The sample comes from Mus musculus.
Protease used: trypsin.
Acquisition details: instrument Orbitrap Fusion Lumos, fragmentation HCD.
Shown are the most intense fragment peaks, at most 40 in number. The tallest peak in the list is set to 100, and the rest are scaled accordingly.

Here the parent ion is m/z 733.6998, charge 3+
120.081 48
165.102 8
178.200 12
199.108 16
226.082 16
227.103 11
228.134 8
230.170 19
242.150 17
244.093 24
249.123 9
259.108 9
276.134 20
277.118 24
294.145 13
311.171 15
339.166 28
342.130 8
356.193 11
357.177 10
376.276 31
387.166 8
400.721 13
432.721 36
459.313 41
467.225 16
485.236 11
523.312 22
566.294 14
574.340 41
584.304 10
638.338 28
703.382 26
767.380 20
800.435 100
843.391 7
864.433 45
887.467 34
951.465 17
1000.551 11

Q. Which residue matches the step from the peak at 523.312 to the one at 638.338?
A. Peak-to-peak difference 115.026; matches aspartate (D), residue mass 115.027.

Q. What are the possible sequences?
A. ENLQVFEFQLSPEDM[Oxidation]K[TMT6plex] [confident]

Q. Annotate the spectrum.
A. 120.081: immonium F, 199.108: internal-PE-28, 226.082: b2-18, 227.103: internal-PE, 228.134: internal-NL, 230.170: intact tag, 242.150: internal-LQ, 244.093: b2, 249.123: internal-FE-28, 259.108: internal-FE-18, 276.134: internal-FQ, 277.118: internal-FE, 339.166: b3-18, 342.130: internal-PED, 356.193: internal-NLQ, 357.177: b3, 376.276: y1, 400.721: y5-64(2+), 432.721: y5(2+), 459.313: y2-64, 467.225: b4-18, 485.236: b4, 523.312: y2, 566.294: b5-18, 574.340: y3-64, 584.304: b5, 638.338: y3, 703.382: y4-64, 767.380: y4, 800.435: y5-64, 843.391: b7-17, 864.433: y5, 887.467: y6-64, 951.465: y6, 1000.551: y7-64

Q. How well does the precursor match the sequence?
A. By calculation the m/z is 733.6996, which means an error of +0.3 ppm.

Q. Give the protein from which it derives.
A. Aldo-keto reductase family 1, member C12 (Akr1c12, Q91X42), residues 279 to 294.